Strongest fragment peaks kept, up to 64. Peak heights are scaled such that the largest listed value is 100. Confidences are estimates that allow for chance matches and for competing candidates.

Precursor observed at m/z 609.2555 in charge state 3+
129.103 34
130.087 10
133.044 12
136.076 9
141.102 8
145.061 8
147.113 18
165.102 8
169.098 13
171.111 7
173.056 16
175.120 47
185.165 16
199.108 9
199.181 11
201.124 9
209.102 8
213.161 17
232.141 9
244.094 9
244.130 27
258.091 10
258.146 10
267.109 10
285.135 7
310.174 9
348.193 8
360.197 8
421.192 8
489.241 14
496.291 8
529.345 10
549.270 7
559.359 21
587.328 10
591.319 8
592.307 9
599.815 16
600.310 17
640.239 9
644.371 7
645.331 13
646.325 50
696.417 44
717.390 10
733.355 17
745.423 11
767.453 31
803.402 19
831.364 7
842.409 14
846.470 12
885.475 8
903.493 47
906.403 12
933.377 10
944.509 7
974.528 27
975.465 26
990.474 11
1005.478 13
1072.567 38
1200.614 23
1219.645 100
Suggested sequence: FQEHFDEC(cam)SPC(cam)LEK (0.90)
Elemental formula: C78H112N20O27S2
Precursor error: -0.0 ppm
Matched intensity: 16%
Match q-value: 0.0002
Protein: Anti-sigma factor RsrA (rsrA, A0ABY3Z3U6)
Location: 34-47
Protein's organism: Streptomyces rimosus
Measured neutral mass: 1824.745 Da
Peak labels:
129.103 34 y1-H2O
130.087 10 y1-NH3
133.044 12 Imm-C(cam)
136.076 9 unassigned
141.102 8 unassigned
145.061 8 unassigned
147.113 18 y1
165.102 8 unassigned
169.098 13 unassigned
171.111 7 unassigned
173.056 16 unassigned
175.120 47 unassigned
185.165 16 unassigned
199.108 9 unassigned
199.181 11 unassigned
201.124 9 unassigned
209.102 8 unassigned
213.161 17 unassigned
232.141 9 unassigned
244.094 9 unassigned
244.130 27 unassigned
258.091 10 unassigned
258.146 10 y2-H2O
267.109 10 unassigned
285.135 7 unassigned
310.174 9 unassigned
348.193 8 unassigned
360.197 8 unassigned
421.192 8 unassigned
489.241 14 unassigned
496.291 8 unassigned
529.345 10 unassigned
549.270 7 y4
559.359 21 unassigned
587.328 10 unassigned
591.319 8 unassigned
592.307 9 unassigned
599.815 16 unassigned
600.310 17 unassigned
640.239 9 unassigned
644.371 7 unassigned
645.331 13 unassigned
646.325 50 y5
696.417 44 unassigned
717.390 10 unassigned
733.355 17 y6
745.423 11 unassigned
767.453 31 unassigned
803.402 19 unassigned
831.364 7 unassigned
842.409 14 unassigned
846.470 12 unassigned
885.475 8 unassigned
903.493 47 unassigned
906.403 12 unassigned
933.377 10 b7
944.509 7 unassigned
974.528 27 unassigned
975.465 26 unassigned
990.474 11 unassigned
1005.478 13 unassigned
1072.567 38 unassigned
1200.614 23 unassigned
1219.645 100 unassigned

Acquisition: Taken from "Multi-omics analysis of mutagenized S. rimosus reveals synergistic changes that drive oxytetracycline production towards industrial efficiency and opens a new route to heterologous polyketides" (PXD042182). This one is from Streptomyces rimosus subsp. rimosus. Sample conditions: material: cells. Protein cleavage by trypsin. MS instrument: Q Exactive HF. The peak lists were processed by MaxQuant, which moves fragments of known charge to their 1+ m/z.